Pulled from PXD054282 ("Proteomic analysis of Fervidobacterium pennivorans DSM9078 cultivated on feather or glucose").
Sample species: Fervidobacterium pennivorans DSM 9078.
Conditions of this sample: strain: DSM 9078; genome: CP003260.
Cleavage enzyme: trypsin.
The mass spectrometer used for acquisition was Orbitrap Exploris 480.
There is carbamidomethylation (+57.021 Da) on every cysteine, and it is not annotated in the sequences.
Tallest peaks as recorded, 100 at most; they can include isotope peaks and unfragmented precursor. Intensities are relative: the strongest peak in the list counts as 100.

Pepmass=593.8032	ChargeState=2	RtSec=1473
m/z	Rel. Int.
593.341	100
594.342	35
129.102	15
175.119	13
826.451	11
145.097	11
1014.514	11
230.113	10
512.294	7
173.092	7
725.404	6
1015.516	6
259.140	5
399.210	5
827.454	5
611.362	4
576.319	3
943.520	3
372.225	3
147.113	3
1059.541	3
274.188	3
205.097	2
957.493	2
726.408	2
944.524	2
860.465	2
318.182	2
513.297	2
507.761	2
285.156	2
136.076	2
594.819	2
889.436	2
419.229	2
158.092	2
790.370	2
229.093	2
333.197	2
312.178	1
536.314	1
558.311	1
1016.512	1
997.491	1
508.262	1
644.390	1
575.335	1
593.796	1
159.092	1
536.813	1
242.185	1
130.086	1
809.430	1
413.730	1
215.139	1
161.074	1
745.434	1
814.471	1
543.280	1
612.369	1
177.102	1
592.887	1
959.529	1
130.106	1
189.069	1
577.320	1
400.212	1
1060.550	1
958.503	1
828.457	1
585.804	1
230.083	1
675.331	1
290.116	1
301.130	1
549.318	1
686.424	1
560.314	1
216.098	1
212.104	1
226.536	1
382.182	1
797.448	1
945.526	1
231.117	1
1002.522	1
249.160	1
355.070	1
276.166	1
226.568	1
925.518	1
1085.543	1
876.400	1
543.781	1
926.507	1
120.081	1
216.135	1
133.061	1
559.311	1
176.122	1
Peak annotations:
* 175.119 = y1 +R
* 312.178 = y2 +H
* 399.210 = y3 +S
* 512.294 = y4 +I
* 611.362 = y5 +V
* 725.404 = y6 +N
* 826.451 = y7 +T
* 413.730 = y7^2+
* 957.493 = y8 +M
* 1014.514 = y9 +G
* 507.761 = y9^2+
* 1085.543 = y10 +A
* 543.280 = y10^2+
* 173.092 = b2 +TA
* 230.113 = b3 +G
* 158.092 = y1-NH3
* 382.182 = y3-NH3
* 809.430 = y7-NH3
* 997.491 = y9-NH3
* 212.104 = b3-H2O
* 145.097 = a2
* 161.074 = GM-CO internal
* 189.069 = GM internal
* 216.098 = TN internal
* 290.116 = GMT internal
* 176.122 = y1 isotope
* 231.117 = b3 isotope
* 400.212 = y3 isotope
* 508.262 = y9^2+ isotope
* 513.297 = y4 isotope
* 543.781 = y10^2+ isotope
* 612.369 = y5 isotope
* 726.408 = y6 isotope
* 827.454 = y7 isotope
* 828.457 = y7 2nd isotope
* 958.503 = y8 isotope
* 1015.516 = y9 isotope
* 1016.512 = y9 2nd isotope
Interpretation: TAGMTNVISHR
Probability: 0.99
Theoretical neutral mass: 1185.5924 Da
Cleavages seen: 10 of 10
From protein: Enolase (eno, H9UEN1)
Protein's organism: Fervidobacterium pennivorans
Measured neutral mass: 1185.592 Da
Likely co-fragmented peptide: KGLVDDNGTIR, 2+, precursor 594.32. Ions: y5 560.314, y7 790.370, y8 889.436, y9 1002.522, y10 1059.541